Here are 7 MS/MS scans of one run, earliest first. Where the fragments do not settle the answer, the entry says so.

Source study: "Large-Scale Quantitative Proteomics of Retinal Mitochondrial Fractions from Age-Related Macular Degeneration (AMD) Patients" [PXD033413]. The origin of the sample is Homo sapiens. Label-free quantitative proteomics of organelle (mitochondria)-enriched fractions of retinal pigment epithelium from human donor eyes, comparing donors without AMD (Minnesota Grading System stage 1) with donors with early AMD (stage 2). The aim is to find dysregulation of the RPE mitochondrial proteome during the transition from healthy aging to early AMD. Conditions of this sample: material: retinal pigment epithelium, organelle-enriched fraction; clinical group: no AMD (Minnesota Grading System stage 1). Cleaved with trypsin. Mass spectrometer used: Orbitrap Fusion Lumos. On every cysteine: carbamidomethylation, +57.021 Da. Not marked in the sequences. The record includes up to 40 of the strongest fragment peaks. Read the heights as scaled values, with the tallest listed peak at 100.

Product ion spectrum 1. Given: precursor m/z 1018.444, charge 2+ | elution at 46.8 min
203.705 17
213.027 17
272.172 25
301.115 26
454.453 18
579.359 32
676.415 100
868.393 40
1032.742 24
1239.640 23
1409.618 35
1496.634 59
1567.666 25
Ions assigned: 272.17 -> y2; 301.12 -> b3; 579.36 -> y5; 676.42 -> y6; 868.39 -> y17(2+); 1409.62 -> y13
Interpretation: GDQPAASGDSDDDEPPPLPR (90%)
Share of listed intensity explained: 58%
Protein: Membrane-associated progesterone receptor component 1 (PGRMC1, O00264)

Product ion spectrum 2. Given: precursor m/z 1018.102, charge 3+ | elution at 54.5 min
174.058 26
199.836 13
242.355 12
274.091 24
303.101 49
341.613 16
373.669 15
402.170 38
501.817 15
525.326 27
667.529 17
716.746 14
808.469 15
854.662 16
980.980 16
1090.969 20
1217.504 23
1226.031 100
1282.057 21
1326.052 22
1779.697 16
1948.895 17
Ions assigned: 174.06 -> b1; 303.10 -> b2; 402.17 -> b3; 525.33 -> y4; 1226.03 -> y21(2+)
Interpretation: [+42.0106]-MEVAEPSSPTEEEEEEEEHSAEPRPR (60%) or none of these (40%)

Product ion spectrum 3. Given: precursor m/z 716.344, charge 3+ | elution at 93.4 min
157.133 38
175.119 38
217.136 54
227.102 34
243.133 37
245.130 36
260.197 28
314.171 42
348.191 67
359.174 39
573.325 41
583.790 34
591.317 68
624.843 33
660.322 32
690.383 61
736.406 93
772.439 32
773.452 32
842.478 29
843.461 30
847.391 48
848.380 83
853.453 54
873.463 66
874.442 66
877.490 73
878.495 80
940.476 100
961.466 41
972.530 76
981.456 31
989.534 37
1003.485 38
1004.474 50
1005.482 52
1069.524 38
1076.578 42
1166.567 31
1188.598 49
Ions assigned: 260.20 -> y2; 583.79 -> y10(2+); 591.32 -> y5; 660.32 -> b6; 690.38 -> y6; 853.45 -> y7; 940.48 -> y8; 981.46 -> b9; 1069.52 -> y9; 1166.57 -> y10
Interpretation: VKDSTEYTGPESYVAEMIK (90%)
Share of listed intensity explained: 24%
Protein: Inositol 1,4,5-trisphosphate-gated calcium channel ITPR1 (ITPR1, Q14643)
Looks chimeric with: ALYIVHPTMFIK, charge 2, m/z 716.90; its peaks: 348.19 -> b3; 736.41 -> y6; 873.46 -> y7; 972.53 -> y8

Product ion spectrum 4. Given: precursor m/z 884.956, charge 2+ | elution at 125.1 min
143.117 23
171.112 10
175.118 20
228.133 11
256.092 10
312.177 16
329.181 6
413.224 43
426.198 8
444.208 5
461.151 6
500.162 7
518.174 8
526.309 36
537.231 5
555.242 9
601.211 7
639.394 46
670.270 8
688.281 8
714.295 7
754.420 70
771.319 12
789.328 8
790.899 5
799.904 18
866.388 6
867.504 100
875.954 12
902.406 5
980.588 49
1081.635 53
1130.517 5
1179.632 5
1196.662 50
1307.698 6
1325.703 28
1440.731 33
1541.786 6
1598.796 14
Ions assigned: 143.12 -> a2; 171.11 -> b2; 175.12 -> y1; 228.13 -> b3; 312.18 -> y2; 329.18 -> b4; 413.22 -> y3; 426.20 -> b5-H2O; 444.21 -> b5; 461.15 -> TDED internal; 526.31 -> y4; 555.24 -> b6-H2O; 639.39 -> y5; 670.27 -> b7-H2O; 688.28 -> b7; 754.42 -> y6; 771.32 -> b8-H2O; 789.33 -> b8; 790.90 -> y14-H2O(2+); 799.90 -> y14(2+); 867.50 -> y7; 875.95 -> precursor-H2O(2+); 902.41 -> b9; 980.59 -> y8; 1081.64 -> y9; 1130.52 -> b11; 1179.63 -> y10-NH3; 1196.66 -> y10; 1307.70 -> y11-H2O; 1325.70 -> y11; 1440.73 -> y12; 1541.79 -> y13; 1598.80 -> y14
Interpretation: GLGTDEDTIIDIITHR (99%)
Share of listed intensity explained: 94%
Protein: Annexin A6 (ANXA6, P08133)

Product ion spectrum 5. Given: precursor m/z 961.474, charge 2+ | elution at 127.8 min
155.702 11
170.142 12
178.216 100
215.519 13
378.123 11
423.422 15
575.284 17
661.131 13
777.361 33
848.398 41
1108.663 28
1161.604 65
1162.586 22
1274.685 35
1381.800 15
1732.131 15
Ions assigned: 575.28 -> y5; 777.36 -> y7; 848.40 -> y8; 1161.60 -> y11; 1274.69 -> y12
Interpretation: EDQFQLSLLAAMGNTQR (90%)
Share of listed intensity explained: 43%
Protein: Coatomer subunit beta (COPB1, P53618)

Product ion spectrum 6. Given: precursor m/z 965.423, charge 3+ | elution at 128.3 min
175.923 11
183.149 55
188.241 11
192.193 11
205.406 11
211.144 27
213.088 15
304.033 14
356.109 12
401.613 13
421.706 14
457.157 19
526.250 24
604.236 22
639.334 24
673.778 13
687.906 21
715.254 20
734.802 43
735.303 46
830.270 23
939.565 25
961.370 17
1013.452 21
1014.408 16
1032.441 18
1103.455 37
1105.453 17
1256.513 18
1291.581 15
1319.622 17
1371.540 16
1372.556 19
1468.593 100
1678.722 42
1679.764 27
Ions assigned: 183.15 -> LP-CO internal; 211.14 -> LP internal; 213.09 -> PD internal; 457.16 -> PDED internal; 526.25 -> y4; 639.33 -> y5; 715.25 -> b6-H2O; 734.80 -> y12(2+); 735.30 -> y12(2+)+i; 1014.41 -> b9-H2O; 1103.46 -> b10; 1256.51 -> y10; 1371.54 -> y11; 1468.59 -> y12; 1678.72 -> y14
Interpretation: EMVEEDLDAALPLPDEDEEDLSEYK (90%)
Share of listed intensity explained: 59%
Protein: Unconventional myosin-VIIa (MYO7A, Q13402)

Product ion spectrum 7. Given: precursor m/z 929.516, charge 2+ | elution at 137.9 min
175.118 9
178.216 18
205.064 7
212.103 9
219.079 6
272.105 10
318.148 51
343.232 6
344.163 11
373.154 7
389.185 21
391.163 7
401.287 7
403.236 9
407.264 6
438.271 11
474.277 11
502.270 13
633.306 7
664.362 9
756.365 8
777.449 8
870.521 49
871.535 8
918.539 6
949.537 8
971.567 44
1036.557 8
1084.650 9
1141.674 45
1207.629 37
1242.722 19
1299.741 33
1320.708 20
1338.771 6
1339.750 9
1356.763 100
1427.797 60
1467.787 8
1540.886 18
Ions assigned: 175.12 -> y1; 205.06 -> GM[+15.9949] internal; 318.15 -> b3; 389.19 -> GM[+15.9949]IA internal; 401.29 -> y3; 438.27 -> b5-CH4SO; 474.28 -> a5; 502.27 -> b5; 756.37 -> b9-H2O; 870.52 -> y7; 971.57 -> y8; 1084.65 -> y9; 1141.67 -> y10; 1242.72 -> y11; 1299.74 -> y12; 1356.76 -> y13; 1427.80 -> y14; 1540.89 -> y15
Interpretation: LGM[+15.9949]IAGGTGITPMLQLIR (99%)
Share of listed intensity explained: 69%